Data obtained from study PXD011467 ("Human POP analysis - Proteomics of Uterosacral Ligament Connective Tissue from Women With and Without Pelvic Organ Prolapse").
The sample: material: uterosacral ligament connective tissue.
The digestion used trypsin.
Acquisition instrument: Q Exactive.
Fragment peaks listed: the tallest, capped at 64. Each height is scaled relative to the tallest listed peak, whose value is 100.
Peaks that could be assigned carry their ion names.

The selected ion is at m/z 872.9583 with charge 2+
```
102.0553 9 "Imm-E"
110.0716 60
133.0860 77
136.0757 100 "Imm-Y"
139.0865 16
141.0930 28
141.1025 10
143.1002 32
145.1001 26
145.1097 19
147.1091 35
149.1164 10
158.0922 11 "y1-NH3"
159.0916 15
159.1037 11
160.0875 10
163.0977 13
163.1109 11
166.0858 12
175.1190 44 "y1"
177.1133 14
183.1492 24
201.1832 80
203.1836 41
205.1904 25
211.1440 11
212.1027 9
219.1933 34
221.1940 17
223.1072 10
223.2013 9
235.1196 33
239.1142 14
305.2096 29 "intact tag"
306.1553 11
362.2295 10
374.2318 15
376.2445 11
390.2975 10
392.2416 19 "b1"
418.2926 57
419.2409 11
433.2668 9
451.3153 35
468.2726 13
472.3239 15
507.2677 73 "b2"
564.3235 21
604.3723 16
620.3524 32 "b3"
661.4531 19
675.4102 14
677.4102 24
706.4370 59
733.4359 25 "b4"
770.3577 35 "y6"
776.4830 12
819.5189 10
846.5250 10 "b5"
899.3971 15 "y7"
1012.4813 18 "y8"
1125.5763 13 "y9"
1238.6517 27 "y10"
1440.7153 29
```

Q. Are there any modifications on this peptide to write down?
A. Yes; an iTRAQ 8-plex tag on the N-terminus.

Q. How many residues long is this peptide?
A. The peptide is 12 residues long.

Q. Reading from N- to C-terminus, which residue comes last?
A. Arginine [R].

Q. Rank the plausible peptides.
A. {"[iTRAQ8plex]-SDLLLEGFNNYR": 0.99}
Further peaks fit a co-eluting peptide: [iTRAQ8plex]-TTGIVMDSGDGVTHTVPIYEGYALPHAILR, charge 4, m/z 872.71; its peaks: 472.32 = y4; 564.32 = b3; 677.41 = b4; 706.44 = y6; 776.48 = b5; 819.52 = y7